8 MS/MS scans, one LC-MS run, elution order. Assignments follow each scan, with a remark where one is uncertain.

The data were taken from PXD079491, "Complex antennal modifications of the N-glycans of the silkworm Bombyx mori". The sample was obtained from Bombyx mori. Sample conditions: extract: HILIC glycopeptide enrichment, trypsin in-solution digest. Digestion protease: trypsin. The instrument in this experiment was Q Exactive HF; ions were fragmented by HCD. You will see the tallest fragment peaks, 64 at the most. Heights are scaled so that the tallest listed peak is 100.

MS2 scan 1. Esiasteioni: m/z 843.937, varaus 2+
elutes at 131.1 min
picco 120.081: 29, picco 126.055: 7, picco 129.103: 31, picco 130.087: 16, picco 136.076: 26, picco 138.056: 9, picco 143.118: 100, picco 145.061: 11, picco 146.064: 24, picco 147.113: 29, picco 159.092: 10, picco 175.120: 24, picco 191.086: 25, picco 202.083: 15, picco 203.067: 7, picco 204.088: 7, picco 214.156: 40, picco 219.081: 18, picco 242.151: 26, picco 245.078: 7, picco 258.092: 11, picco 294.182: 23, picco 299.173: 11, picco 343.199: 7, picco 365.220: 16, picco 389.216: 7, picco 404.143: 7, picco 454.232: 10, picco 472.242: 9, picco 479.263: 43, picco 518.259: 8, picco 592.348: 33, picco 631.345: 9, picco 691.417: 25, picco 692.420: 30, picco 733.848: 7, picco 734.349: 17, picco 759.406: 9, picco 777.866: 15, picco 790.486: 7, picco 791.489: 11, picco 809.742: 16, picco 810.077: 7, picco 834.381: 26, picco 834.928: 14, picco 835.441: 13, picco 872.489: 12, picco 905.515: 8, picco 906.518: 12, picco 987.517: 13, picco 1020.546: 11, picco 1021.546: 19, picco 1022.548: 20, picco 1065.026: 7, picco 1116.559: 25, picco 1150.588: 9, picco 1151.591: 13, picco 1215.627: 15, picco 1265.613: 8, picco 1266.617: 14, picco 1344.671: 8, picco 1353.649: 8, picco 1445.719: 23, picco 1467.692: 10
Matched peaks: 175.120 y1+ +R, 389.216 y3+ +VD, 518.259 y4+ +E, 631.345 y5+ +L, 759.406 y6+ +Q, 872.489 y7+ +L, 987.517 y8+ +D, 1116.559 y9+ +E, 1215.627 y10+ +V, 1344.671 y11+ +E, 1445.719 y12+ +T, 242.151 b2+ +[+57.0215]-LA, 343.199 b3+ +T, 472.242 b4+ +E, 454.232 b4-H2O+, 1151.591 b10-H2O+, 143.118 a1+, 214.156 a2+, 834.928 precursor-H2O++
Proposed sequence: [+57.0215]-LATEVEDLQLEVDR (confidence 0.70)

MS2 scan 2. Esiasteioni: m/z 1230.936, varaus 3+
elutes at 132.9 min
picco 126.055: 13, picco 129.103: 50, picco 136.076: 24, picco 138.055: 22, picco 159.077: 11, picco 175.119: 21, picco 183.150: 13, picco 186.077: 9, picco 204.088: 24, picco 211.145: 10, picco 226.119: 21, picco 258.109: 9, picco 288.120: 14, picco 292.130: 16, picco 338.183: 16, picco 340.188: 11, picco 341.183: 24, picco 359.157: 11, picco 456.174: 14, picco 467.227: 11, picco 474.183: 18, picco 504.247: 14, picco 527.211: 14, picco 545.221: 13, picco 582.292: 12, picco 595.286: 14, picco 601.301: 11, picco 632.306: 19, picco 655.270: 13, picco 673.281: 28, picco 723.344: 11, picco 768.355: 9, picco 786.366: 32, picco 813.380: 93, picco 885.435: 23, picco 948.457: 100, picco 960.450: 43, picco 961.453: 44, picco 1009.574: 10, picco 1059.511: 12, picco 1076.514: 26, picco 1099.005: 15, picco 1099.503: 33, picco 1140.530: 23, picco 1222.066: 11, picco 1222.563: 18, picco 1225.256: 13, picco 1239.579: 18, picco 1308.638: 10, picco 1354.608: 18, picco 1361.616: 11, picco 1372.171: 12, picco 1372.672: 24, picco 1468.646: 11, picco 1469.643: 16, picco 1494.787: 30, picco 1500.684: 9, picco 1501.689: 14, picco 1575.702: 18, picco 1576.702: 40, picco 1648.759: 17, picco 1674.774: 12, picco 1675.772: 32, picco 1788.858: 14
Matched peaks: 175.119 y1+ +R, 338.183 y2+ +Y, 467.227 y3+ +E, 595.286 y4+ +Q, 723.344 y5+ +Q, 948.457 y7+ +PQ, 1076.514 y8+ +Q, 1239.579 y9+ +Y, 1354.608 y10+ +N[+0.9840], 1468.646 y11+ +N, 1099.005 y17++, 1009.574 b9+, 1494.787 b13+, 1372.171 b23++, 1222.563 y9-NH3+, 1225.256 precursor-NH3+++, 340.188 int(PLE), 582.292 int(PEQQV), 136.076 imm(Y), 1099.503 y17++ isotope, 1372.672 b23++ isotope, 1469.643 y11+ isotope
Proposed sequence: VSLKPEQQVEDQLPLEQNFNN[+0.9840]YQPQQQEYR (confidence 0.90)
Formula: C161H244N44O56; Bonds covered: 12 of 29; Order taken from the database: V1-V9, E10-L13, P14-F19, P24-Q25

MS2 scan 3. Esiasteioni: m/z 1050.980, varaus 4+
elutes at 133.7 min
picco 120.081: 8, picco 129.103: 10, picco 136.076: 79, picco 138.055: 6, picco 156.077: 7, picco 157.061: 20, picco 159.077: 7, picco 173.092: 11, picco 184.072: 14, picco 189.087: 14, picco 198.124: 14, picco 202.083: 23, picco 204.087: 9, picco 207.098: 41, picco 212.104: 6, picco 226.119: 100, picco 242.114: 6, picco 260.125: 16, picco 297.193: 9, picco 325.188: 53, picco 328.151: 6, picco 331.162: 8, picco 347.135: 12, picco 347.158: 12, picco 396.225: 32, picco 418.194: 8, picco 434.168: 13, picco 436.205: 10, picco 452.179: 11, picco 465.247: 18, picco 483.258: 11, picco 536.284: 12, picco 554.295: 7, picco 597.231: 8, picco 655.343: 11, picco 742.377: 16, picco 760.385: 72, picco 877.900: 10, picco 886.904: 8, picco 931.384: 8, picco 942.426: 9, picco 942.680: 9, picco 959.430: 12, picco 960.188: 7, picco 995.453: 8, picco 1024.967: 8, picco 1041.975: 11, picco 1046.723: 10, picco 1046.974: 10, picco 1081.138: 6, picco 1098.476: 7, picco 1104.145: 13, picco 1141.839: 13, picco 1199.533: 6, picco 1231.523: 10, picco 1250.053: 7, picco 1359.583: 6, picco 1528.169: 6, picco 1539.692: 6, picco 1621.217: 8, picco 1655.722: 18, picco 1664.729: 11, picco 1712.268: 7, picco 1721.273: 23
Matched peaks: 207.098 y2+ +TS, 436.205 y5+ +ASA, 760.385 y8+ +PQV, 202.083 b2+ +[+57.0215]-GS, 452.179 b4+ +YS, 931.384 b8+, 1231.523 b11+ +DGK, 886.904 b16++, 1041.975 b18++ +YF, 1199.533 b21++ +ADE, 1250.053 b22++ +T, 1528.169 b27++, 1621.217 b29++ +GE, 1081.138 b29+++, 1664.729 b30++ +S, 1721.273 b31++ +I, 189.087 y2-H2O+, 260.125 y3-H2O+, 347.158 y4-H2O+, 418.194 y5-H2O+, 742.377 y8-H2O+, 184.072 b2-H2O+, 347.135 b3-H2O+, 434.168 b4-H2O+, 597.231 b5-H2O+, 877.900 b16-H2O++, 959.430 b17-H2O++, 1655.722 b30-H2O++, 1712.268 b31-H2O++, 1046.723 precursor-NH3++++, 159.077 int(TG), 173.092 int(AT), 198.124 int(PQ-CO), 226.119 int(PQ), 325.188 int(PQV), 328.151 int(PET), 331.162 int(ASAT), 396.225 int(PQVA), 483.258 int(PQVAS), 554.295 int(PQVASA), 120.081 imm(F), 136.076 imm(Y), 1046.974 precursor-NH3++++ isotope
Proposed sequence: [+57.0215]-GSYSYTNTDGKPETITYFADETGYHAQGESIPQVASATS (confidence 0.30)

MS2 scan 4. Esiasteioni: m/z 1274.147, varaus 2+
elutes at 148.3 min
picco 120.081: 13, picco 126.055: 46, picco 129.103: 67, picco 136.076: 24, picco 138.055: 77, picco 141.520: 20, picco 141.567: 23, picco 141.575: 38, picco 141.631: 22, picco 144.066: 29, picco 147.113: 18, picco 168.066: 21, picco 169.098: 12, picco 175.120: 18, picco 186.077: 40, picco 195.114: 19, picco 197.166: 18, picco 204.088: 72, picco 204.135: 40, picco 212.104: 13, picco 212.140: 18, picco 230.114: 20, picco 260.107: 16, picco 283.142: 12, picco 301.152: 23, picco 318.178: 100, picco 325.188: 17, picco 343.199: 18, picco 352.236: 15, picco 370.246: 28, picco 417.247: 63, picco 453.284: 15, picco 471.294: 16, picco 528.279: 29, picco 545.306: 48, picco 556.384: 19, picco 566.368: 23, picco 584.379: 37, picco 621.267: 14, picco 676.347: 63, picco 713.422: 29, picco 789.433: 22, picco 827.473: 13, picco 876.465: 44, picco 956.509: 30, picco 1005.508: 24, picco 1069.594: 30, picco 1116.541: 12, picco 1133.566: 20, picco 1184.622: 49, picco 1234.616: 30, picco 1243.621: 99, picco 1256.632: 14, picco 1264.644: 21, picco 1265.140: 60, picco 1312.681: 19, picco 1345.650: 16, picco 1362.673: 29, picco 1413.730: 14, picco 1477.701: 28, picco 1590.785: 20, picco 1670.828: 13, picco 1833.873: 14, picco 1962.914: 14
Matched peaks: 147.113 y1+ +K, 204.135 y2+ +G, 318.178 y3+ +N, 417.247 y4+ +V, 545.306 y5+ +Q, 676.347 y6+ +M, 789.433 y7+ +L, 876.465 y8+ +S, 1005.508 y9+ +E, 1133.566 y10+ +Q, 1234.616 y11+ +T, 1362.673 y12+ +Q, 1477.701 y13+ +D, 1590.785 y14+ +L, 1833.873 y16+ +NE, 1962.914 y17+ +E, 370.246 b3+ +KIQ, 471.294 b4+ +T, 584.379 b5+ +I, 713.422 b6+ +E, 827.473 b7+ +N, 956.509 b8+ +E, 1069.594 b9+ +L, 1184.622 b10+ +D, 1312.681 b11+ +Q, 1413.730 b12+ +T, 1670.828 b14+ +QE, 129.103 y1-H2O+, 301.152 y3-NH3+, 528.279 y5-NH3+, 1116.541 y10-NH3+, 1345.650 y12-NH3+, 352.236 b3-H2O+, 453.284 b4-H2O+, 566.368 b5-H2O+, 556.384 a5+, 1264.644 precursor-H2O++, 1265.140 precursor-NH3++, 212.104 int(QT-H2O), 230.114 int(QT), 260.107 int(MQ), 325.188 int(IQT-H2O), 343.199 int(IQT)
Proposed sequence: KIQTIENELDQTQESLMQVNGK picked at isotope +1 (confidence 0.99)
Formula: C106H180N30O40S; Bonds covered: 19 of 21; Order taken from the database: K1-Q3

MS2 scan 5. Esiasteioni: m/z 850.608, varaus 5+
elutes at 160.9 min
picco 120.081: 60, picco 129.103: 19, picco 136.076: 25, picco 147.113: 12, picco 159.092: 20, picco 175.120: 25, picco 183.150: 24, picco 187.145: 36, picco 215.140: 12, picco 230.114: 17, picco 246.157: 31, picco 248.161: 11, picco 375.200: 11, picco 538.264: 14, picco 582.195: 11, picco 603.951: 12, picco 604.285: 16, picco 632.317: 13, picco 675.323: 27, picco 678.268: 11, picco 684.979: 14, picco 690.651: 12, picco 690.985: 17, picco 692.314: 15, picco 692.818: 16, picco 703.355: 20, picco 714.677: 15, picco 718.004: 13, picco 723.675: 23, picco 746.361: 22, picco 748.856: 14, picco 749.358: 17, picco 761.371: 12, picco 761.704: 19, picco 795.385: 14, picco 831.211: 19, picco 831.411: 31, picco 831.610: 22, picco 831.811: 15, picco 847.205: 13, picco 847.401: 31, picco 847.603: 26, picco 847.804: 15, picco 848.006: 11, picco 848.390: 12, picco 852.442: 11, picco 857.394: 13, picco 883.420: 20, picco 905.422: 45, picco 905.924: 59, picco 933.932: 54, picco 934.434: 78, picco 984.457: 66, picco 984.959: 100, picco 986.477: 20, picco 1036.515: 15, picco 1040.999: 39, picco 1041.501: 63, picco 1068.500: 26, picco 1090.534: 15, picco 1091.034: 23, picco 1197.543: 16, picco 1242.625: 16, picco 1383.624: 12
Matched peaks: 175.120 y1+ +R, 246.157 y2+ +A, 375.200 y3+ +E, 538.264 y4+ +Y, 675.323 y5+ +H, 746.361 y6+ +A, 883.420 y7+ +H, 1068.500 y9+ +GQ, 1197.543 y10+ +E, 1383.624 y11+ +W, 692.314 y11++, 748.856 y12++ +L, 905.422 y15++ +PSE, 603.951 y15+++, 933.932 y16++ +G, 984.457 y17++ +T, 1040.999 y18++ +L, 1090.534 y19++ +V, 582.195 b4+, 678.268 b10++, 690.651 b16+++, 723.675 b17+++ +V, 761.371 b18+++ +L, 848.390 y14-NH3++, 986.477 b16-H3PO4++, 847.205 precursor-NH3^5, 187.145 int(LT-CO), 215.140 int(LT), 230.114 int(TQ), 120.081 imm(F), 136.076 imm(Y), 159.092 imm(W), 604.285 y15+++ isotope, 690.985 b16+++ isotope, 692.818 y11++ isotope, 749.358 y12++ isotope, 761.704 b18+++ isotope, 847.401 precursor-NH3^5 isotope, 847.603 precursor-NH3^5 2nd isotope, 847.804 precursor-NH3^5 3rd isotope, 905.924 y15++ isotope, 934.434 y16++ isotope, 984.959 y17++ isotope, 1041.501 y18++ isotope, 1091.034 y19++ isotope
Proposed sequence: RS[+79.9663]EEPDREFEKPIFTQVLTGPSELWEGQHAHYEAR (confidence 0.90)
Formula: C185H275N52O62P; Bonds covered: 18 of 34; Order taken from the database: R1-E4, P5-E10, K11-Q16, P21-E23, G27-Q28

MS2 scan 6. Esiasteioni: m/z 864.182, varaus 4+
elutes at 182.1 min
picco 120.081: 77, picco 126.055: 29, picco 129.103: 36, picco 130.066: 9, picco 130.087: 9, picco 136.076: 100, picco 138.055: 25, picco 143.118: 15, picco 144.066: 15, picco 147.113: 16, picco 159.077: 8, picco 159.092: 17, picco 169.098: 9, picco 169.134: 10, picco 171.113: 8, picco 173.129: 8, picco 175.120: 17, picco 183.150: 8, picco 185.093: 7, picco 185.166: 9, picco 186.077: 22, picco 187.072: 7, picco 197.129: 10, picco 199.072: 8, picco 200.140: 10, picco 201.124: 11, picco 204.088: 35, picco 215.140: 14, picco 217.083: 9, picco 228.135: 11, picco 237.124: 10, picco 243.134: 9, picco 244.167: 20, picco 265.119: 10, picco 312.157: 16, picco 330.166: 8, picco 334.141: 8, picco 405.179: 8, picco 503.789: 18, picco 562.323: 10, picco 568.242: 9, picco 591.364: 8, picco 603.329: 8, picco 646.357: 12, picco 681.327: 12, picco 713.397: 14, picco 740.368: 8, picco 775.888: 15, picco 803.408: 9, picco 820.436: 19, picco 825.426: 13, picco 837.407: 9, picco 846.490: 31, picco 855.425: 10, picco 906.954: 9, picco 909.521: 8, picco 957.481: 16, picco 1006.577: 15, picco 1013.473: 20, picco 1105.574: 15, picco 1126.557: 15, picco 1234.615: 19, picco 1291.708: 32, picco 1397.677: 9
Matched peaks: 147.113 y1+ +K, 244.167 y2+ +P, 591.364 y5+ +PHI, 846.490 y8+ +PSA, 740.368 y14++, 775.888 y15++ +A, 825.426 y16++ +V, 906.954 y17++ +Y, 957.481 y18++ +T, 187.072 b2+ +GE, 334.141 b3+ +F, 405.179 b4+ +A, 568.242 b5+ +Y, 681.327 b6+ +I, 129.103 y1-H2O+, 130.087 y1-NH3+, 159.077 a2+, 603.329 int(PSAPHI), 120.081 imm(F), 136.076 imm(Y)
Proposed sequence: GEFAYIGPDGVTYAVTYVAN[+0.9840]EGGFQPSAPHIPK (confidence 0.65) or GEFAYIGPDGVTYAVTYVANEGGFQ[+0.9840]PSAPHIPK (confidence 0.15)

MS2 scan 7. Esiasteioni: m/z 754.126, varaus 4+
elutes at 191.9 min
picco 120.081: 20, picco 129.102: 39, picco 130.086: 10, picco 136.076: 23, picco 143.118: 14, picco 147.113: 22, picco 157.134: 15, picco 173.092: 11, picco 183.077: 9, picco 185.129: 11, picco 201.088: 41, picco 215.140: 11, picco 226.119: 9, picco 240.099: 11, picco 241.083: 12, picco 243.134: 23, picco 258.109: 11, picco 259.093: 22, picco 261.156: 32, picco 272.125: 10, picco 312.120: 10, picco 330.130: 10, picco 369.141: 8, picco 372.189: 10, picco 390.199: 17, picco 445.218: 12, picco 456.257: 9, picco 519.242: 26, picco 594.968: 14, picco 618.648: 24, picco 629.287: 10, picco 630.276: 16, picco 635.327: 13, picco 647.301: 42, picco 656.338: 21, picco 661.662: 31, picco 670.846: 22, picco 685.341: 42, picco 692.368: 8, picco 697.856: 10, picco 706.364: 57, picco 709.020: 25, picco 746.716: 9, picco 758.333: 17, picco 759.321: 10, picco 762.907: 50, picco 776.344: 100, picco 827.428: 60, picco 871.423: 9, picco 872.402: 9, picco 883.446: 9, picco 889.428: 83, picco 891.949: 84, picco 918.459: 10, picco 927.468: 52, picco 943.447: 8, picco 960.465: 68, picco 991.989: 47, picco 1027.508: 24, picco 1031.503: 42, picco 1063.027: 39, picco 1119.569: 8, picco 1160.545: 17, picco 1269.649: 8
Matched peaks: 147.113 y1+ +K, 261.156 y2+ +N, 390.199 y3+ +E, 519.242 y4+ +E, 647.301 y5+ +Q, 776.344 y6+ +E, 889.428 y7+ +L, 445.218 y7++, 960.465 y8+ +A, 1031.503 y9+ +A, 1160.545 y10+ +E, 456.257 b3+ +[+57.0215]-RLE, 656.338 b5+ +AE, 1269.649 b10+, 635.327 b10++, 670.846 b11++ +A, 706.364 b12++ +A, 762.907 b13++ +L, 827.428 b14++ +E, 891.949 b15++ +E, 594.968 b15+++, 927.468 b16++ +A, 618.648 b16+++, 991.989 b17++ +E, 661.662 b17+++, 1027.508 b18++ +A, 685.341 b18+++, 1063.027 b19++ +A, 709.020 b19+++, 1119.569 b20++ +L, 746.716 b20+++, 129.102 y1-H2O+, 130.086 y1-NH3+, 372.189 y3-H2O+, 629.287 y5-H2O+, 630.276 y5-NH3+, 758.333 y6-H2O+, 759.321 y6-NH3+, 871.423 y7-H2O+, 872.402 y7-NH3+, 943.447 y8-NH3+, 697.856 b12-NH3++, 157.134 int(AL-CO), 173.092 int(EA-CO), 183.077 int(EA-H2O), 185.129 int(AL), 201.088 int(EA), 215.140 int(LE-CO), 240.099 int(EQ-H2O), 241.083 int(EE-H2O), 243.134 int(LE), 258.109 int(EQ), 259.093 int(EE), 272.125 int(AEA), 312.120 int(EAE-H2O), 330.130 int(EAE)
Proposed sequence: [+57.0215]-RLEAEKDELQAALEEAEAALEQEENK (confidence 0.25) or RLE[+57.0215]AEKDELQAALEEAEAALEQEENK (confidence 0.15)

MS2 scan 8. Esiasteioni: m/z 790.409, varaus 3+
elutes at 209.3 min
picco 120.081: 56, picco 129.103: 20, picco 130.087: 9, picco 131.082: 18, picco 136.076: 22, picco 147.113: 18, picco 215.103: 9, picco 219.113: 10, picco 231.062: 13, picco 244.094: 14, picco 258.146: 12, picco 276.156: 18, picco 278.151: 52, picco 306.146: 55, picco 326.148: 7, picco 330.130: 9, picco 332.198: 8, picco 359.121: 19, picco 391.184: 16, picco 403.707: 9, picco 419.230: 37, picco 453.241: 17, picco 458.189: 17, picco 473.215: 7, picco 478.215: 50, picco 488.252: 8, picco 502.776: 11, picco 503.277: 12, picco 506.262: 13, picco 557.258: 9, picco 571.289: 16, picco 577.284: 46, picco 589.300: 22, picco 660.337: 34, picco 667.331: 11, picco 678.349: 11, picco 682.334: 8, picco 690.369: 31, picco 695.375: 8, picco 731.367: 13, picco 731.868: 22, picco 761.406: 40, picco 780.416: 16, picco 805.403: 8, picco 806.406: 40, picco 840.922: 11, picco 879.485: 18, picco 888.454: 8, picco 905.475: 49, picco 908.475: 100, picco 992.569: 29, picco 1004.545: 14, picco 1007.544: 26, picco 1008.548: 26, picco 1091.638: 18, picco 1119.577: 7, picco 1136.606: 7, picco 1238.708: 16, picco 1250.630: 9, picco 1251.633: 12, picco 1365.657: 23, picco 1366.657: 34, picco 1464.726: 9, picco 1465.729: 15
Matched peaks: 147.113 y1+ +K, 276.156 y2+ +E, 391.184 y3+ +D, 478.215 y4+ +S, 577.284 y5+ +V, 690.369 y6+ +I, 761.406 y7+ +A, 908.475 y8+ +F, 1007.544 y9+ +V, 1250.630 y11+ +DQ, 1365.657 y12+ +D, 1464.726 y13+ +V, 306.146 b2+ +[+57.0215]-TF, 419.230 b3+ +L, 506.262 b4+ +S, 678.349 b6+ +TA, 806.406 b7+ +Q, 905.475 b8+ +V, 1004.545 b9+ +V, 1119.577 b10+ +D, 129.103 y1-H2O+, 130.087 y1-NH3+, 258.146 y2-H2O+, 488.252 b4-H2O+, 589.300 b5-H2O+, 660.337 b6-H2O+, 888.454 b8-NH3+, 131.082 a1+, 278.151 a2+, 215.103 int(VD), 219.113 int(FA), 231.062 int(DD), 244.094 int(DQ), 330.130 int(VDD), 332.198 int(FAI), 359.121 int(DDQ), 458.189 int(VDDQ), 120.081 imm(F), 1008.548 y9+ isotope, 1251.633 y11+ isotope, 1366.657 y12+ isotope, 1465.729 y13+ isotope
Proposed sequence: [+57.0215]-TFLSTAQVVDDQVFAIVSDEK (confidence 0.35)